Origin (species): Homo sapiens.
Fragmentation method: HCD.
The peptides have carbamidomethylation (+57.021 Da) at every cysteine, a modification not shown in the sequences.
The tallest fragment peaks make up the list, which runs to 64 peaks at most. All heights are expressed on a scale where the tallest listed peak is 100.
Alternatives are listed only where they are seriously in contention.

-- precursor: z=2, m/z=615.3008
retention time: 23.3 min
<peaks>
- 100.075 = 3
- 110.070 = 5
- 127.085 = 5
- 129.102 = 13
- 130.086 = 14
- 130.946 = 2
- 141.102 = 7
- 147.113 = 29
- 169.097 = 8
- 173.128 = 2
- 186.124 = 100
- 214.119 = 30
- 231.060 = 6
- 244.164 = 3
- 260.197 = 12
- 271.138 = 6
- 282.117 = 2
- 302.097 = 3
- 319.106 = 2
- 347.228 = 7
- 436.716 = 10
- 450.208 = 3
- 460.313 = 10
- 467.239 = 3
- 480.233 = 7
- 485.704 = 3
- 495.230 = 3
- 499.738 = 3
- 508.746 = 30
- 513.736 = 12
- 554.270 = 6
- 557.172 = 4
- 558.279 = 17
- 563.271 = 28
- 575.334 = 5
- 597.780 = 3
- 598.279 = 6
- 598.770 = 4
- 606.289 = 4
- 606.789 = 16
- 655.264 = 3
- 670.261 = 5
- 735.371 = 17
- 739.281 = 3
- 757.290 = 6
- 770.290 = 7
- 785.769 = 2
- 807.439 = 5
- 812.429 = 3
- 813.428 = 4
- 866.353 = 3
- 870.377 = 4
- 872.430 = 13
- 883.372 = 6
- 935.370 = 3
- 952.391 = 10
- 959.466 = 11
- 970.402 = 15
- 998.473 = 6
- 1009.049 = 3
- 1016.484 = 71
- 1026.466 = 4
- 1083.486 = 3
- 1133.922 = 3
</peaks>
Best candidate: NVGSHCDLSLK 99%
Molecular formula: C50H84N16O18S
Precursor error: +0.0 ppm
Matched intensity: 77%
Backbone bonds with an ion: 10 of 10
From protein: Filamin-A (FLNA, P21333)
Location: 2155-2165
Precursor neutral mass: 1228.587 Da
Residues whose order the peaks leave open: none
Assignments:
<peaks>
- 100.075 = 3 ?
- 110.070 = 5 imm(H)
- 127.085 = 5 ?
- 129.102 = 13 y1-H2O
- 130.086 = 14 y1-NH3
- 130.946 = 2 ?
- 141.102 = 7 ?
- 147.113 = 29 y1
- 169.097 = 8 ?
- 173.128 = 2 ?
- 186.124 = 100 a2
- 214.119 = 30 b2
- 231.060 = 6 ?
- 244.164 = 3 ?
- 260.197 = 12 y2
- 271.138 = 6 b3
- 282.117 = 2 internal GSH
- 302.097 = 3 ?
- 319.106 = 2 ?
- 347.228 = 7 y3
- 436.716 = 10 y7++
- 450.208 = 3 ?
- 460.313 = 10 y4
- 467.239 = 3 a5
- 480.233 = 7 y8++
- 485.704 = 3 b9++
- 495.230 = 3 b5
- 499.738 = 3 y9-H2O++
- 508.746 = 30 y9++
- 513.736 = 12 ?
- 554.270 = 6 ?
- 557.172 = 4 ?
- 558.279 = 17 y10++
- 563.271 = 28 ?
- 575.334 = 5 y5
- 597.780 = 3 ?
- 598.279 = 6 ?
- 598.770 = 4 ?
- 606.289 = 4 parent-H2O++
- 606.789 = 16 parent-NH3++
- 655.264 = 3 b6
- 670.261 = 5 ?
- 735.371 = 17 y6
- 739.281 = 3 ?
- 757.290 = 6 ?
- 770.290 = 7 b7
- 785.769 = 2 ?
- 807.439 = 5 ?
- 812.429 = 3 ?
- 813.428 = 4 ?
- 866.353 = 3 b8-NH3
- 870.377 = 4 ?
- 872.430 = 13 y7
- 883.372 = 6 b8
- 935.370 = 3 ?
- 952.391 = 10 b9-H2O
- 959.466 = 11 y8
- 970.402 = 15 b9
- 998.473 = 6 y9-H2O
- 1009.049 = 3 ?
- 1016.484 = 71 y9
- 1026.466 = 4 ?
- 1083.486 = 3 b10
- 1133.922 = 3 ?
</peaks>